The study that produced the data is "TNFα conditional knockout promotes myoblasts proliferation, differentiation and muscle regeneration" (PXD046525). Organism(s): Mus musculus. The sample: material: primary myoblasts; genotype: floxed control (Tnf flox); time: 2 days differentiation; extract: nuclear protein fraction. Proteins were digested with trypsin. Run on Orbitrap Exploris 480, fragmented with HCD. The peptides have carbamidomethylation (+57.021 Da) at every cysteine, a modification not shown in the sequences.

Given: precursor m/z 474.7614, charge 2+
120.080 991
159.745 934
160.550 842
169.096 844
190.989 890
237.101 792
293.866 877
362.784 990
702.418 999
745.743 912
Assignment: VM[Oxidation]DLSIVR [0.60]; alternatively none of these [0.40]
Interpreted peaks:
120.080 991 ?
159.745 934 ?
160.550 842 ?
169.096 844 ?
190.989 890 ?
237.101 792 ?
293.866 877 ?
362.784 990 ?
702.418 999 y6
745.743 912 ?